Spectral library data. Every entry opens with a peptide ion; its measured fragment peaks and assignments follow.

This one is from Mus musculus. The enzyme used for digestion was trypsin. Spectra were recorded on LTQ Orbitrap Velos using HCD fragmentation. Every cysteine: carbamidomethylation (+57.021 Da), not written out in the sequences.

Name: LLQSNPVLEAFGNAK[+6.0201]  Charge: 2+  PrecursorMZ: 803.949
101.072	58	Q immonium
110.072	24	?
120.081	11	F immonium
130.065	10	?
133.086	20	?
134.994	7	?
135.123	11	y1-H2O
153.134	7	y1
159.092	42	?
169.135	12	int PV-CO
197.129	9	int PV
198.087	12	int QS-H2O
199.074	7	?
199.181	62	a2
216.098	23	int QS
227.176	24	b2
242.150	9	int LQ
279.172	7	?
297.156	8	?
311.171	8	int NPV
312.131	23	int QSN-H2O
313.116	8	?
314.173	8	int LEA
330.142	9	int QSN
338.214	9	y3
355.235	19	b3
395.236	37	y4
494.268	8	?
510.294	8	int PVLEA
526.303	9	y10++
542.304	32	y5
613.338	34	y6
681.868	10	y13-H2O++
742.377	39	y7
855.473	46	y8
954.535	8	y9
1051.590	100	y10
1053.604	8	?
1165.629	18	y11
1252.656	23	y12
Chance of being right: 99%